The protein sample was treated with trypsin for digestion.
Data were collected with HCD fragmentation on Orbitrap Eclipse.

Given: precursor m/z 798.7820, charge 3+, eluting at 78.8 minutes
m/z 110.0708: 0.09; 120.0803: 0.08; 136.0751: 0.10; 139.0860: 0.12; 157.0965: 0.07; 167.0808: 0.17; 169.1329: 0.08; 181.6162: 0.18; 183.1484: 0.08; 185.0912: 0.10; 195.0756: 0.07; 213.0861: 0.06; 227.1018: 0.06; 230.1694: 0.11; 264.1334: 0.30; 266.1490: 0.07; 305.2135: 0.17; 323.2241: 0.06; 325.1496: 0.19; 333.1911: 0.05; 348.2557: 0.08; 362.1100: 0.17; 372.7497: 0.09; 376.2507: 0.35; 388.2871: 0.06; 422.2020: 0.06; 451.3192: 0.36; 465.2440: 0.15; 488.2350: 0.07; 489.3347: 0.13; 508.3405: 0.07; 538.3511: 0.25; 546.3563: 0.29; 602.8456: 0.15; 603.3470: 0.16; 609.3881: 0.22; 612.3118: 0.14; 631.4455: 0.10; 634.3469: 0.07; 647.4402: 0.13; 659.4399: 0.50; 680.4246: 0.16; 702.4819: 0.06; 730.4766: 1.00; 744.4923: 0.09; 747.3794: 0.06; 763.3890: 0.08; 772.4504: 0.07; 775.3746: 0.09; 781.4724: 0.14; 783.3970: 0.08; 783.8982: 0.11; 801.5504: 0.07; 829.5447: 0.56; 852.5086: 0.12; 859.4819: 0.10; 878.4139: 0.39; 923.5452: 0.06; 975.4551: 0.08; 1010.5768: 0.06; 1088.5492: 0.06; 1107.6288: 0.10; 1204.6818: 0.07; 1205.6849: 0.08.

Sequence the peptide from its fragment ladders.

Precursor m/z 798.7820, charge 3+, neutral mass 2393.324 Da.

y ions read from the C-terminal end; the starting point is water plus a proton (19.018):
y1 451.3192: +432.3014 = K(+304.21)
y2 538.3511: +87.0319 = S
y3 609.3881: +71.0370 = A
y4 680.4246: +71.0365 = A
y5 781.4724: +101.0478 = T
y6 852.5086: +71.0362 = A
y7 923.5452: +71.0366 = A
y8 1010.5768: +87.0316 = S
y9 1107.6288: +97.0520 = P
y10 1204.6818: +97.0530 = P
Going from the last y ion to the whole peptide (MH+): 1189.65 = a stretch that the mass alone does not identify

Take a proton (1.007) as the start and read the b series from the N-terminus:
b1 376.2507: +375.2434 = A with the terminal +304.21
b2 489.3347: +113.0840 = L/I
b3 546.3563: +57.0216 = G
b4 659.4399: +113.0836 = L/I
b5 730.4766: +71.0367 = A
b6 829.5447: +99.0681 = V

The complement of y 1204.6818 lies 361.11 from b 829.5447: a stretch that the mass alone does not identify

The steps fix [TMTpro]-ALGLAV[361.11]PPSAATAASK[TMTpro], where a mass stands for residues that they leave open. L = Leu or Ile.

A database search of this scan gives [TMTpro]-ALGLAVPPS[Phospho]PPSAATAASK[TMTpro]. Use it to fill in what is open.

The gap of 361.11 is PPS[Phospho], calculated 361.104.
Whole peptide: calculated 2393.322 Da, measured 2393.324.

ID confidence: 99%
What each peak is:
m/z 730.4766: b(5)
m/z 829.5447: b(6)
m/z 659.4399: b(4)
m/z 451.3192: y(1)
m/z 376.2507: b(1)
m/z 546.3563: b(3)
m/z 538.3511: y(2)
m/z 609.3881: y(3)
m/z 362.1100: internal PPS[Phospho]
m/z 167.0808: internal PS-H2O
m/z 305.2135: intact tag
m/z 603.3470: y(10) 2+ iso1
m/z 680.4246: y(4)
m/z 602.8456: y(10) 2+
m/z 781.4724: y(5)
m/z 489.3347: b(2)
m/z 852.5086: y(6)
m/z 783.8982: y(13) 2+ iso1
m/z 185.0912: internal PS
m/z 1107.6288: y(9)
m/z 631.4455: a(4)
m/z 1205.6849: y(10) iso1
m/z 348.2557: a(1)
m/z 783.3970: y(13) 2+
m/z 801.5504: a(6)
m/z 1204.6818: y(10)
m/z 157.0965: internal PS-CO
m/z 1010.5768: y(8)
m/z 923.5452: y(7)
m/z 702.4819: a(5)